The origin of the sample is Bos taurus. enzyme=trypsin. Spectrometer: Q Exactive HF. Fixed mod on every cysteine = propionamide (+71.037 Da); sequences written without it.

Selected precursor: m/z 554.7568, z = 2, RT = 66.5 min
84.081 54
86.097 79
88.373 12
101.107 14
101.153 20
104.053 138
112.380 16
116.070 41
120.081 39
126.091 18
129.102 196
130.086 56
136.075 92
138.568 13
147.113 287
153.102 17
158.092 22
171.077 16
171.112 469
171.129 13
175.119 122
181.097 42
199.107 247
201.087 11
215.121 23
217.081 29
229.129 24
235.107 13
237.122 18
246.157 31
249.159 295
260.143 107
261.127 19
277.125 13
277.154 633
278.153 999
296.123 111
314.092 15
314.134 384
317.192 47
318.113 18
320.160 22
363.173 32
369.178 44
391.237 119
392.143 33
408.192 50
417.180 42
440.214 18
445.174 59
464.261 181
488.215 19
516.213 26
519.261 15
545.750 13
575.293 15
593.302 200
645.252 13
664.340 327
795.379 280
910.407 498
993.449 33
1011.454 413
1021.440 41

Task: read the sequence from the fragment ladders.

The precursor at m/z 554.7568 with charge 2+ has a neutral mass of 1107.499 Da.

y-ion ladder, read starting at the C-terminus, from H2O plus a proton (19.018):
y1 175.119: +156.101 = R
y2 246.157: +71.038 = A
y3 317.192: +71.035 = A
y4 464.261: +147.069 = F
y5 593.302: +129.041 = E
y6 664.340: +71.038 = A
y7 795.379: +131.039 = M
y8 910.407: +115.028 = D
y9 1011.454: +101.047 = T
Beyond the last y ion, up to the whole peptide (MH+): 97.05 = P

b ladder, read from the N-terminal end, beginning with a proton (1.007):
b2 199.107: +198.100 = possibly P + T
b3 314.134: +115.027 = D
b4 445.174: +131.040 = M
b5 516.213: +71.039 = A
b6 645.252: +129.039 = E

Spectrum assigned to PTDMAEFAAR (calc. 1107.502 Da).

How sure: firm, 99%
Identified fragments:
ion	m/z
y1 +R	175.12
y2 +A	246.16
y3 +A	317.19
y4 +F	464.26
y5 +E	593.30
y6 +A	664.34
y7 +M	795.38
y8 +D	910.41
y9 +T	1011.45
b2 +PT	199.11
b3 +D	314.13
b4 +M	445.17
b5 +A	516.21
b6 +E	645.25
y1-NH3	158.09
y2-NH3	229.13
y5-H2O	575.29
y9-H2O	993.45
b2-H2O	181.10
b3-H2O	296.12
a2	171.11
a4	417.18
a5	488.22
precursor-H2O^2	545.75
internal AE	201.09
internal TD	217.08
internal DMA	318.11
immonium M	104.05
immonium F	120.08